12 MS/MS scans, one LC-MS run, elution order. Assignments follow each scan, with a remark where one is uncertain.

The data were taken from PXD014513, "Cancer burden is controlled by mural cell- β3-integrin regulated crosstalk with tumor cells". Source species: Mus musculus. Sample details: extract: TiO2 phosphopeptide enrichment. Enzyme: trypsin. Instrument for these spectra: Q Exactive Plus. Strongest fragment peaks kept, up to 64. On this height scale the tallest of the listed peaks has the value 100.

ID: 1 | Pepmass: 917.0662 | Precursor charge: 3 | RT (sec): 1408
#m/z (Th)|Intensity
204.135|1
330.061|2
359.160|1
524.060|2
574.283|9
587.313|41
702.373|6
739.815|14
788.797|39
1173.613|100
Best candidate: KC(cam)C(cam)NHPY(ph)MIEYPIDPVTQEFK (confidence 30%); alternatively KC(cam)C(cam)NHPYMIEY(ph)PIDPVTQEFK (confidence 25%)
Observed mass: 2748.177 Da
Assigned peaks (first sequence): 587.313 (y10(2+)) | 788.797 (b11(2+)) | 1173.613 (y10)

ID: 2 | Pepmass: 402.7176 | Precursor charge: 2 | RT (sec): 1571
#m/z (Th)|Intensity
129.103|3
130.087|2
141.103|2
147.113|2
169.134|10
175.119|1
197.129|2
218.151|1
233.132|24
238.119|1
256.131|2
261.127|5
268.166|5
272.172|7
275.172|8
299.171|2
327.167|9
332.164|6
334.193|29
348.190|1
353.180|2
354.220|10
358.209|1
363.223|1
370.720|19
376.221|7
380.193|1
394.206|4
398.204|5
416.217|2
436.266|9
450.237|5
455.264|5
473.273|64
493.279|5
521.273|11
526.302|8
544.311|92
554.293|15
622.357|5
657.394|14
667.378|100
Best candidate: no confident match
Observed mass: 803.421 Da

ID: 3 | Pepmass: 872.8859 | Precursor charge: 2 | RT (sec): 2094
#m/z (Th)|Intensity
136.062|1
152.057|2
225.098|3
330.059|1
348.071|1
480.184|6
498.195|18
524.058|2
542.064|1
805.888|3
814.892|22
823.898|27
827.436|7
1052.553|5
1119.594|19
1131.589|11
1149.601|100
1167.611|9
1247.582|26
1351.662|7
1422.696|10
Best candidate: HSASDPGPAPVVNSS(ph)SR (confidence 30%); alternatively HSASDPGPAPVVNSSS(ph)R (confidence 30%); alternatively HSASDPGPAPVVNS(ph)SSR (confidence 30%)
From protein: Transport and Golgi organization protein 1 homolog (Mia3, Q8BI84); Observed mass: 1743.757 Da
Assigned peaks (first sequence): 225.098 (b2) | 480.184 (b5-H2O) | 498.195 (b5) | 823.898 (prec-H3PO4(2+)) | 827.436 (y8-H3PO4) | 1052.553 (y11-H3PO4) | 1149.601 (y12-H3PO4) | 1247.582 (y12) | 1351.662 (y14-H3PO4) | 1422.696 (y15-H3PO4)

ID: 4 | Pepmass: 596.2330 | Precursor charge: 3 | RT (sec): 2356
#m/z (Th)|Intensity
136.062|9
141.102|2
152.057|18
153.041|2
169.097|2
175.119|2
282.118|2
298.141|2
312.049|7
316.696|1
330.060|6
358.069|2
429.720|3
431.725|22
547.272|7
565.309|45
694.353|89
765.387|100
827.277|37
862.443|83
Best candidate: GSHC(cam)S(ph)GSGDPAEYNLR (confidence 45%); alternatively GSHC(cam)SGS(ph)GDPAEYNLR (confidence 40%); alternatively GS(ph)HC(cam)SGSGDPAEYNLR (confidence 5%)
Observed mass: 1785.677 Da
Assigned peaks (first sequence): 141.102 (PA-CO internal) | 169.097 (PA internal) | 175.119 (y1) | 282.118 (b3) | 298.141 (PAE internal) | 431.725 (y7(2+)) | 565.309 (y4) | 694.353 (y5) | 765.387 (y6) | 827.277 (b9-H3PO4) | 862.443 (y7)

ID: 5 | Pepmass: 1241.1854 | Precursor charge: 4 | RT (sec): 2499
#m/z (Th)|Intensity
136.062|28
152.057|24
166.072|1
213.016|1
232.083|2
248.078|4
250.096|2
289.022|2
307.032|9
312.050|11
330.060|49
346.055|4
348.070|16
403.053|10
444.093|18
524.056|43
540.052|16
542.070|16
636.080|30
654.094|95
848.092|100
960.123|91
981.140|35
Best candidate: no reliable match
Observed mass: 4960.712 Da

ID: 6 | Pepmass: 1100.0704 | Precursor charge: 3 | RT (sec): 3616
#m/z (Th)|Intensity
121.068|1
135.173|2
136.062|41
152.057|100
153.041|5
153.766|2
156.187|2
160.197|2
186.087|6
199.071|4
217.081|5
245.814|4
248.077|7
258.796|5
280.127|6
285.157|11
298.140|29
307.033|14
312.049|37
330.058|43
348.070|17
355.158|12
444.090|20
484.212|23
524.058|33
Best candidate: no confident match
Observed mass: 3297.189 Da

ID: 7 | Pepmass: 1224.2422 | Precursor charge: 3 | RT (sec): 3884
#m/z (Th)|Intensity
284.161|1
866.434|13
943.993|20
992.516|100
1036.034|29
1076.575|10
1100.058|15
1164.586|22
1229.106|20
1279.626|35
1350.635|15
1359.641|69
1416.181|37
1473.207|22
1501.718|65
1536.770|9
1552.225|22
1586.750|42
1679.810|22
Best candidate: ITSVS(ph)TGNLC(cam)TEEQSPPPRPEAYPIPTQTYTR (confidence 65%); alternatively ITSVST(ph)GNLC(cam)TEEQSPPPRPEAYPIPTQTYTR (confidence 20%); alternatively ITS(ph)VSTGNLC(cam)TEEQSPPPRPEAYPIPTQTYTR (confidence 15%)
From protein: Afadin (Afdn, Q9QZQ1); Observed mass: 3669.705 Da
Assigned peaks (first sequence): 284.161 (b3-H2O) | 866.434 (y7) | 943.993 (y16(2+)) | 992.516 (y17(2+)) | 1036.034 (y18(2+)) | 1076.575 (y9) | 1100.058 (y19(2+)) | 1164.586 (y20(2+)) | 1229.106 (y21(2+)) | 1279.626 (y22(2+)) | 1350.635 (y23-H2O(2+)) | 1359.641 (y23(2+)) | 1416.181 (y24(2+)) | 1473.207 (y25(2+)) | 1501.718 (y26(2+)) | 1536.770 (y13) | 1552.225 (y27(2+)) | 1586.750 (y28-H3PO4(2+)) | 1679.810 (y30-H3PO4(2+))

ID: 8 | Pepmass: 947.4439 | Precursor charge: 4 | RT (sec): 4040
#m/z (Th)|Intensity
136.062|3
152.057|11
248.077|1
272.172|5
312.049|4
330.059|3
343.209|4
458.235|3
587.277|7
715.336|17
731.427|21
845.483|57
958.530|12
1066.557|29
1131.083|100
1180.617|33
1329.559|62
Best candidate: no confident match
Observed mass: 3785.746 Da

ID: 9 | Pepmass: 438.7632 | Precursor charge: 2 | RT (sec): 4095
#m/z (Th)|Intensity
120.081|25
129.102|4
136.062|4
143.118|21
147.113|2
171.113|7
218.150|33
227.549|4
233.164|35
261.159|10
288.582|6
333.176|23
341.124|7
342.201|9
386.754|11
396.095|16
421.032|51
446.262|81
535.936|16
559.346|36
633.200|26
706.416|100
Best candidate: GLFIIDAK (confidence 98%)
PTMs: none; Precursor error: +0.2 ppm; Backbone bonds with an ion: 6 of 7; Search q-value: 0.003; From protein: Peroxiredoxin-2 (Prdx2, Q61171); Observed mass: 875.512 Da
Assigned peaks: 120.081 (imm(F)) | 129.102 (y1-H2O) | 143.118 (a2) | 147.113 (y1) | 171.113 (b2) | 218.150 (y2) | 233.164 (LF-CO internal) | 261.159 (LF internal) | 333.176 (y3) | 342.201 (IID internal) | 446.262 (y4) | 559.346 (y5) | 706.416 (y6)

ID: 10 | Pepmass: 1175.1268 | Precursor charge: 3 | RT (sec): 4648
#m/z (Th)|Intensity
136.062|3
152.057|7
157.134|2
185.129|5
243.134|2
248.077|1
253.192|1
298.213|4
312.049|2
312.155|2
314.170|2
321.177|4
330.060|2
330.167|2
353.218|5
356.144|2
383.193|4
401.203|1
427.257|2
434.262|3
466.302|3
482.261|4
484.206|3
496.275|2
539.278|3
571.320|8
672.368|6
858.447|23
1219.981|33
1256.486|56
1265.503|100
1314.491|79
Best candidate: IALESVGQPEEQMES(ph)GNC(cam)S(ph)GGDDDWTHLSSK (confidence 80%); alternatively IALES(ph)VGQPEEQMESGNC(cam)S(ph)GGDDDWTHLSSK (confidence 5%)
From protein: Sequestosome-1 (Sqstm1, Q64337); Observed mass: 3522.359 Da
Assigned peaks (first sequence): 157.134 (a2) | 185.129 (b2) | 298.213 (b3) | 312.155 (LES-H2O internal) | 314.170 (ALE internal) | 321.177 (y3) | 330.167 (LES internal) | 356.144 (PEE internal) | 401.203 (ALES internal) | 427.257 (b4) | 434.262 (y4) | 484.206 (QPEE internal) | 496.275 (b5-H2O) | 571.320 (y5) | 672.368 (y6) | 858.447 (y7) | 1314.491 (y23-H3PO4(2+))

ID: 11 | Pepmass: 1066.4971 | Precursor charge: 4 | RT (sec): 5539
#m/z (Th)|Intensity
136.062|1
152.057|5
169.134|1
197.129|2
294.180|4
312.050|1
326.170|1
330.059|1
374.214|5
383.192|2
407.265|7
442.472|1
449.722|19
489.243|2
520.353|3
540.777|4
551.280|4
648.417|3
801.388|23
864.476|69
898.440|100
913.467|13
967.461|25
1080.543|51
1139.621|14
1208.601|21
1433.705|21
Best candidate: EASS(ph)PPTHIQLQEEMEPVEGPAPPVLIQLS(ph)PPNTDAGAR (confidence 45%); alternatively EAS(ph)SPPTHIQLQEEMEPVEGPAPPVLIQLS(ph)PPNTDAGAR (confidence 10%)
Observed mass: 4261.959 Da
Assigned peaks (first sequence): 169.134 (PV-CO internal) | 197.129 (PV internal) | 294.180 (PPV internal) | 326.170 (EPV internal) | 374.214 (y4) | 383.192 (PVEG internal) | 407.265 (PPVL internal) | 449.722 (y9(2+)) | 489.243 (y5) | 520.353 (PPVLI internal) | 540.777 (y11-H3PO4(2+)) | 551.280 (PVEGPA internal) | 801.388 (y8) | 864.476 (y17-H3PO4(2+)) | 898.440 (y9) | 913.467 (y17(2+)) | 967.461 (y10-H3PO4) | 1080.543 (y11-H3PO4) | 1139.621 (y23-H3PO4(2+)) | 1208.601 (y12-H3PO4)

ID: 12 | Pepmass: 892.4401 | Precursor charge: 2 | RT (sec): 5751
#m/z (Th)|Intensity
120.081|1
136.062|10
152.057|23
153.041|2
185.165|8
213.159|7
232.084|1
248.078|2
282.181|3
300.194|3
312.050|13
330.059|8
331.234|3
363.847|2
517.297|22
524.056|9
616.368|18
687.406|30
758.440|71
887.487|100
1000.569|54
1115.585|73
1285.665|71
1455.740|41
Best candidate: VLSTS(ph)TDLEAAVADALK (confidence 50%); alternatively VLSTST(ph)DLEAAVADALK (confidence 20%); alternatively VLST(ph)STDLEAAVADALK (confidence 15%); alternatively VLS(ph)TSTDLEAAVADALK (confidence 10%)
From protein: CLIP-associating protein 1 (Clasp1, Q80TV8); Observed mass: 1782.866 Da
Assigned peaks (first sequence): 185.165 (a2) | 213.159 (b2) | 282.181 (b3-H2O) | 300.194 (b3) | 331.234 (y3) | 517.297 (y5) | 616.368 (y6) | 687.406 (y7) | 758.440 (y8) | 887.487 (y9) | 1000.569 (y10) | 1115.585 (y11) | 1285.665 (y13-H3PO4)